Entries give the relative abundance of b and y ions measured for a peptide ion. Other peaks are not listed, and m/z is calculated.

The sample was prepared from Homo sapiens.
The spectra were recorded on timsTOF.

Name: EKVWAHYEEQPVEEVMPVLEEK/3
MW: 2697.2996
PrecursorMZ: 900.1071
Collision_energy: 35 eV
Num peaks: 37
258.145 450 b2
357.213 352 b3
357.705 497 y6^2+
405.198 375 y3
518.282 235 y4
543.293 567 b4
586.772 408 b9^2+
601.802 380 y10^2+
614.330 431 b5
650.801 746 b10^2+
699.328 370 b11^2+
699.863 999 y12^2+
714.403 957 y6
748.862 314 b12^2+
751.389 272 b6
763.892 586 y13^2+
813.383 431 b13^2+
828.413 403 y14^2+
845.444 389 y7
877.905 436 b14^2+
914.452 174 b7
927.439 535 b15^2+
944.512 370 y8
974.466 502 y16^2+
992.959 633 b16^2+
1043.495 160 b8
1073.555 342 y9
1147.562 394 b19^2+
1171.554 535 y19^2+
1172.537 314 b9
1202.597 539 y10
1212.083 333 b20^2+
1276.604 155 b21^2+
1300.596 403 b10
1301.666 183 y11
1398.719 127 y12
1496.717 169 b12

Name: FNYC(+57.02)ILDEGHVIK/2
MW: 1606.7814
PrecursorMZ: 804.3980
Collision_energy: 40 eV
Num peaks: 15
260.197 489 y2
262.119 999 b2
425.182 525 b3
553.346 561 y5
585.213 839 b4
682.388 226 y6
698.297 372 b5
797.415 561 y7
811.381 306 b6
910.499 576 y8
1023.583 503 y9
1183.614 780 y10
1249.531 408 b10
1346.677 438 y11
1348.599 284 b11

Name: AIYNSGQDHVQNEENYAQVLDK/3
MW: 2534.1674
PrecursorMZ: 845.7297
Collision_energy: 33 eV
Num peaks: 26
262.140 480 y2
348.192 344 b3
375.224 310 y3
462.235 598 b4
474.292 412 y4
549.267 999 b5
602.351 542 y5
607.283 423 b11^2+
673.388 293 y6
728.826 299 b13^2+
793.348 293 b14^2+
836.451 220 y7
849.374 751 b8
850.369 643 b15^2+
901.421 435 y15^2+
931.901 260 b16^2+
950.494 350 y8
965.451 305 y16^2+
993.961 801 y17^2+
1037.477 491 y18^2+
1079.537 344 y9
1080.983 350 b19^2+
1094.499 265 y19^2+
1176.030 474 y20^2+
1195.038 243 b21^2+
1322.622 322 y11

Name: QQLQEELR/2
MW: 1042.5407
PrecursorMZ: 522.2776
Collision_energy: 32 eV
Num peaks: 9
257.124 457 b2
288.203 532 y2
370.208 512 b3
417.246 855 y3
546.288 477 y4
674.347 442 y5
787.431 999 y6
869.436 169 b7
915.489 154 y7

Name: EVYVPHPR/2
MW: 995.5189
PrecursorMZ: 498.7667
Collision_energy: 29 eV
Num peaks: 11
229.118 352 b2
272.172 331 y2
392.182 204 b3
409.231 188 y3
491.250 170 b4
506.283 999 y4
588.303 199 b5
605.352 276 y5
768.415 368 y6
822.414 132 b7
867.484 225 y7

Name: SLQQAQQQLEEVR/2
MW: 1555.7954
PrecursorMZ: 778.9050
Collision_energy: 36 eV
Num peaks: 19
274.187 396 y2
329.182 372 b3
403.230 720 y3
457.241 287 b4
528.278 218 b5
532.273 356 y4
645.357 999 y5
656.336 174 b6
773.415 469 y6
784.395 251 b7
901.474 226 y7
912.453 263 b8
1025.537 158 b9
1029.532 538 y8
1100.569 473 y9
1154.580 101 b10
1228.628 368 y10
1283.623 320 b11
1356.687 449 y11

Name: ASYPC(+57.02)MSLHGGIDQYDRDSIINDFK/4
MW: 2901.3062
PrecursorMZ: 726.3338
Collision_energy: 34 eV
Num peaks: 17
294.181 723 y2
322.140 319 b3
523.251 398 y4
636.335 300 y5
757.368 429 y12^2+
759.329 294 b14^2+
836.451 772 y7
898.374 343 b16^2+
899.934 846 y15^2+
910.380 282 b8
928.445 999 y16^2+
976.425 233 b17^2+
996.974 398 y17^2+
1053.516 300 y18^2+
1097.032 368 y19^2+
1162.552 398 y20^2+
1242.568 423 y21^2+

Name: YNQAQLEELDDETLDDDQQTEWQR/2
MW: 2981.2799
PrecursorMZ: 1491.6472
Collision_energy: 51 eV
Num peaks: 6
489.257 987 y3
605.268 650 b5
719.347 999 y5
1205.518 578 y9
1319.575 819 b11
1448.618 530 b12

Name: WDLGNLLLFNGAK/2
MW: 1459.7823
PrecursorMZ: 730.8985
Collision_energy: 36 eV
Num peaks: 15
302.114 644 b2
389.214 477 y4
415.198 350 b3
472.219 611 b4
536.283 422 y5
649.367 943 y6
699.346 244 b6
762.451 999 y7
812.430 733 b7
875.535 422 y8
925.514 372 b8
989.578 383 y9
1046.599 228 y10
1159.683 772 y11
1274.710 527 y12

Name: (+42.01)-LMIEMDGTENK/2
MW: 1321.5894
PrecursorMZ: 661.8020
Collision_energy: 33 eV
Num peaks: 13
261.156 324 y2
287.142 423 b2
400.226 846 b3
491.246 630 y4
529.269 158 b4
548.267 329 y5
660.310 320 b5
663.294 270 y6
775.336 423 b6
794.335 985 y7
923.378 999 y8
1036.462 873 y9
1167.502 419 y10

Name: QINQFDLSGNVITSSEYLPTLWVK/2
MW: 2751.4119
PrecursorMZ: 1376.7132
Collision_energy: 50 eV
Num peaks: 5
432.261 803 y3
646.392 696 y5
743.445 856 y6
856.529 999 y7
1216.596 749 b11